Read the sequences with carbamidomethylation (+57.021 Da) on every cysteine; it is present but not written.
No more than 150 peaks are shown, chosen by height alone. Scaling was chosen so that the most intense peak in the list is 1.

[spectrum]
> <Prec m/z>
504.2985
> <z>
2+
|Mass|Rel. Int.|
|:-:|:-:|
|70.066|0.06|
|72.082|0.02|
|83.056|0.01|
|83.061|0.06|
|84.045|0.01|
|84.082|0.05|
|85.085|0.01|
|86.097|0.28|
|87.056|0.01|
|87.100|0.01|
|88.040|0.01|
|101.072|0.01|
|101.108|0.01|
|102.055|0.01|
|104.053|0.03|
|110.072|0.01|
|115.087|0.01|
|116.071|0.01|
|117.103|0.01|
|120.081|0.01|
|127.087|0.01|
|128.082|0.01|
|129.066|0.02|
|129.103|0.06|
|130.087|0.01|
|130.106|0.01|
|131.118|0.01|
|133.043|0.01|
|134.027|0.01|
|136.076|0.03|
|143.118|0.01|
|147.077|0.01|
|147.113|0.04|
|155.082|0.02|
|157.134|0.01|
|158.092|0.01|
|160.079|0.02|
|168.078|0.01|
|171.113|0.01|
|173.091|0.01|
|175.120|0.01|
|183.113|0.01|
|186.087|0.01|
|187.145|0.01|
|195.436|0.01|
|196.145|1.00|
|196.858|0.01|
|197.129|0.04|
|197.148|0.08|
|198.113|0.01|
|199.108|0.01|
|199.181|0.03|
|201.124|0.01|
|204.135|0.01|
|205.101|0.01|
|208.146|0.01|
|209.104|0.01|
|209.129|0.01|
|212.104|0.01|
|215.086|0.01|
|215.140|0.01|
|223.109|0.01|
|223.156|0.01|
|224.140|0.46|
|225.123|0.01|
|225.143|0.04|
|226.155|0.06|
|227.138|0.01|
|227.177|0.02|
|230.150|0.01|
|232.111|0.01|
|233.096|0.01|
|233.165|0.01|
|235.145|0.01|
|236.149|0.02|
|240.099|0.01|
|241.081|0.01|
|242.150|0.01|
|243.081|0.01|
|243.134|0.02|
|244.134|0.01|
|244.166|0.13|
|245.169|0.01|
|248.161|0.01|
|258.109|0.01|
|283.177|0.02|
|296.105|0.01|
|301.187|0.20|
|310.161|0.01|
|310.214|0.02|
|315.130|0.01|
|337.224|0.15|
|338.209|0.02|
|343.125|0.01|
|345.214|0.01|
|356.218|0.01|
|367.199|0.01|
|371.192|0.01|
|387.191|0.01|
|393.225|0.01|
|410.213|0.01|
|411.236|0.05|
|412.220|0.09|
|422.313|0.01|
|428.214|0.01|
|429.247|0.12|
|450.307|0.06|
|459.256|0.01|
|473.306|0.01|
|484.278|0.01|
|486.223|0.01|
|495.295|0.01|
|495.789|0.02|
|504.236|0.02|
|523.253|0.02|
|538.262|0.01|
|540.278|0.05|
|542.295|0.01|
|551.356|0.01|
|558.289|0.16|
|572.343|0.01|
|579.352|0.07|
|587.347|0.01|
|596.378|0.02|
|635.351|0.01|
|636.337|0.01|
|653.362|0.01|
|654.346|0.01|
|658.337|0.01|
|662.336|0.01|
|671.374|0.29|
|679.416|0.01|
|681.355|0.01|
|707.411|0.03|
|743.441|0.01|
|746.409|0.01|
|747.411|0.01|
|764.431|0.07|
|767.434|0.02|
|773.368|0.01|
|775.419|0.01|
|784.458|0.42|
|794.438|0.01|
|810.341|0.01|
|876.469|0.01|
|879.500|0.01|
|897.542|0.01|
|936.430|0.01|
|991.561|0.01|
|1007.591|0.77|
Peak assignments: no ion series assigned
Leading candidate: unassigned
Measured neutral mass: 1006.582 Da

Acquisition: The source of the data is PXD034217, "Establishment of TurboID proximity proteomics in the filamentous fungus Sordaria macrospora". Species sampled: Sordaria macrospora. Experimental condition: material: mycelium; medium: Sordaria Westergaard's medium with 50 nM biotin and 40 mg/L arginine; time: 4 days growth; treatment: biotin boost 10 µM, 30 min; extract: biotin affinity purification (Strep-Tactin). The proteins were cleaved with trypsin. Instrument used: Q Exactive HF. The peak lists were processed by MaxQuant, which moves fragments of known charge to their 1+ m/z.